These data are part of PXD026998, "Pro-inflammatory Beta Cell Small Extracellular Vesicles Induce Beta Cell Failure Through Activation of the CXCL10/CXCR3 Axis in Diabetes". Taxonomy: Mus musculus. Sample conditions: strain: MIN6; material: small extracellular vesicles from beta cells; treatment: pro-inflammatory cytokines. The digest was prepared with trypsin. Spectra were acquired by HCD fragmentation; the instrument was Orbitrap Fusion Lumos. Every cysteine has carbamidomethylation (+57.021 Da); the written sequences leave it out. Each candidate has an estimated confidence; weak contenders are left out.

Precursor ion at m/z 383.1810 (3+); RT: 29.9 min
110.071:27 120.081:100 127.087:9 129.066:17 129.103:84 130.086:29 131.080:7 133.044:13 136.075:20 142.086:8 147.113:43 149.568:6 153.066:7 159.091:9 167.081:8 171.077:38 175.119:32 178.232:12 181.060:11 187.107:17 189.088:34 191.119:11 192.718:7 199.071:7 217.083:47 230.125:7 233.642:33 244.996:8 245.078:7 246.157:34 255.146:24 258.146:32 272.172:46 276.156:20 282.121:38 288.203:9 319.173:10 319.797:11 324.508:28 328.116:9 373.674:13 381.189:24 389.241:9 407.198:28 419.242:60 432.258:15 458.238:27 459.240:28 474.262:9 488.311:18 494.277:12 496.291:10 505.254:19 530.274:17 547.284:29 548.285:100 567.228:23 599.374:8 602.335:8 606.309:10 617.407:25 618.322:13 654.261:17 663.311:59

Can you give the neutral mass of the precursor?
1146.521 Da, which is the difference m/z − 1.00728 multiplied by 3.

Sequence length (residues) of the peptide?
Residue count: 10.

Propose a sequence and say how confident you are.
GSHVLSCMEK (99%)

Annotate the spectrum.
| m/z | ion |
|---|---|
| 110.071 | immonium H |
| 129.103 | y1-H2O |
| 130.086 | y1-NH3 |
| 133.044 | immonium C(cam) |
| 147.113 | y1 |
| 258.146 | y2-H2O |
| 276.156 | y2 |
| 282.121 | b3 |
| 381.189 | b4 |
| 407.198 | y3 |
| 494.277 | b5 |
| 567.228 | y4 |
| 654.261 | y5 |

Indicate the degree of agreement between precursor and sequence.
Since the calculated m/z is 383.1793, the error works out to +4.4 ppm.

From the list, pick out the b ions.
b3, b4 and b5.

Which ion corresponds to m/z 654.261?
The ion y5 accounts for m/z 654.261: the last 5 residues (SCMEK), charge 1+.